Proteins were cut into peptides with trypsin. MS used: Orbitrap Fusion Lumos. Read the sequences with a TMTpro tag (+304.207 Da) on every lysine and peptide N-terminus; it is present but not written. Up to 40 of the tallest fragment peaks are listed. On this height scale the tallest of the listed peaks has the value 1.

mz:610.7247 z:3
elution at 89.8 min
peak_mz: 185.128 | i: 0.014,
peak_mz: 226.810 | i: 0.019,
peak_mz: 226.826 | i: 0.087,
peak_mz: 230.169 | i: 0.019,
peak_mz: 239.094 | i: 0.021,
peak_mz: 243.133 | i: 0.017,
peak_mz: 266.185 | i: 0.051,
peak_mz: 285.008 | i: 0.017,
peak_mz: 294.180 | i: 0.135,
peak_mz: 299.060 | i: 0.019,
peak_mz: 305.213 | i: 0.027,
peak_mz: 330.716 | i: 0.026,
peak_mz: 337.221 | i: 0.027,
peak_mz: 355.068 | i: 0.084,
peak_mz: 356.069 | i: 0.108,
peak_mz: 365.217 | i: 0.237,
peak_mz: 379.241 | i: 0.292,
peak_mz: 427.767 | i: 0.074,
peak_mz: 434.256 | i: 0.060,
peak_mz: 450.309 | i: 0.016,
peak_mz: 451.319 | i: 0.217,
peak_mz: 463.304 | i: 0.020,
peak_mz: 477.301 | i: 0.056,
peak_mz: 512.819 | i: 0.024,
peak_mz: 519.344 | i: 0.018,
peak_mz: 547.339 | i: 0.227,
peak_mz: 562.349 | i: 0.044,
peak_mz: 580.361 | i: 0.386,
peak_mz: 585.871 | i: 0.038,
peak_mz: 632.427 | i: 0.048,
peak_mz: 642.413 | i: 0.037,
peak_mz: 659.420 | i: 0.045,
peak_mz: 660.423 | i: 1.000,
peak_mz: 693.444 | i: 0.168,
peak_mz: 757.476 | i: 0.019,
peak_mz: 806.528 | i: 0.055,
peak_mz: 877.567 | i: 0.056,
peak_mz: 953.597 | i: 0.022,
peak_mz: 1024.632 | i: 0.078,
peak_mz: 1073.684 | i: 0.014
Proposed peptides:
* ELLPPVALLEK (confident)
Modified residues: only the fixed ones
Calculated mass: 1829.1523 Da
Intensity explained: 74%
Bonds covered: 9 of 10
Precursor neutral mass: 1829.152 Da
Order not fixed by the main ion series: P5-V6
Peak annotations: 185.128 internal AL, 243.133 internal LE, 294.180 internal PPV, 305.213 intact tag, 365.217 internal PPVA, 434.256 b1, 451.319 y1, 519.344 a2, 547.339 b2, 562.349 y2-H2O, 580.361 y2, 585.871 y8++, 632.427 a3, 642.413 y9++, 660.423 b3, 693.444 y3, 757.476 b4, 806.528 y4, 877.567 y5, 953.597 b6, 1024.632 b7, 1073.684 y7